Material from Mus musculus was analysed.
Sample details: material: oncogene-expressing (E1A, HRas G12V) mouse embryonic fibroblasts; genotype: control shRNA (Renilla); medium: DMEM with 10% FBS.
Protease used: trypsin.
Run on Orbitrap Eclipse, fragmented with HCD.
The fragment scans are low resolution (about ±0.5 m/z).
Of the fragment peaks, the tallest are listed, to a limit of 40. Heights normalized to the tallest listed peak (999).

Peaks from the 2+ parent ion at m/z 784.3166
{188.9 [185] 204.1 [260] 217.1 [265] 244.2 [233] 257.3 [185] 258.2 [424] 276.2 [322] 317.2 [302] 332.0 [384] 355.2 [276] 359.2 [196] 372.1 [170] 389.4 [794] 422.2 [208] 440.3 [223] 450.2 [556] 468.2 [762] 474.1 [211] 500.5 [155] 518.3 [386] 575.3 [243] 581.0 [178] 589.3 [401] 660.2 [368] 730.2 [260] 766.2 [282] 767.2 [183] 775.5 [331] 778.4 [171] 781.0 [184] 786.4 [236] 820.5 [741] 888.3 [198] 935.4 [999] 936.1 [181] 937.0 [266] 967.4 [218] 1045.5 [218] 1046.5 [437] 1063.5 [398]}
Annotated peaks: 276.2 -> y2; 389.4 -> y3; 518.3 -> y4; 589.3 -> y5; 660.2 -> y6; 820.5 -> y7; 935.4 -> y8; 468.2 -> y8++; 1063.5 -> y9; 1045.5 -> y9-H2O; 257.3 -> b2-H2O; 372.1 -> b3-H2O; 730.2 -> b6-H2O; 775.5 -> precursor-H2O++
Plausible peptides:
#1 (+42.01)-MTDDQDC(+57.02)AAELEK	0.99
Formula: C61H98N16O28S2; Monoisotopic mass: 1566.6178 Da; Precursor error: +0.5 ppm; Matched intensity: 49%; Measured neutral mass: 1566.619 Da